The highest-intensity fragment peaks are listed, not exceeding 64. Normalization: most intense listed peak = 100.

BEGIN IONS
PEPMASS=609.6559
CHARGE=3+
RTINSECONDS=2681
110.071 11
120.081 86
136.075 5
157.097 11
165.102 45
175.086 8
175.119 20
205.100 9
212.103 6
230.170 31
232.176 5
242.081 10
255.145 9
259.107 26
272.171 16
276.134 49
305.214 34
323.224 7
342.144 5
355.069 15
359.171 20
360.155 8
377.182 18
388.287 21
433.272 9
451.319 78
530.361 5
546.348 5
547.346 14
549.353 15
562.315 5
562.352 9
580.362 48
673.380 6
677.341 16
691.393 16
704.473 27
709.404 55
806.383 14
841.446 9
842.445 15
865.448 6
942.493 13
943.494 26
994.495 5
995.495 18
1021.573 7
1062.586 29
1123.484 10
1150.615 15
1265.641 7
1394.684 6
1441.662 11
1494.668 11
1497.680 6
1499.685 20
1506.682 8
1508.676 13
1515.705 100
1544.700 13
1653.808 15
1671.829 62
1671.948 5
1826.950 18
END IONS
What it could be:
- [TMTpro]-QEDEW[Oxidation]DK[TMTpro]PR - 40%
Fragment ions:
| m/z | ion |
|---|---|
| 175.12 | y1 |
| 272.17 | y2 |
| 704.47 | y3 |
| 1021.57 | y5 |
| 1150.62 | y6 |
| 1265.64 | y7 |
| 1394.68 | y8 |
| 433.27 | b1 |
| 562.32 | b2 |
| 677.34 | b3 |
| 806.38 | b4 |
| 1123.48 | b6 |
| 255.15 | y2-NH3 |
| 1826.95 | prec |
| 305.21 | intact tag |

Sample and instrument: Material from Mus musculus was analysed. Sample details: material: chondrocytes; extract: total protein (unenriched); fraction: 03. The protease here was trypsin. Instrument of acquisition: Orbitrap Fusion Lumos.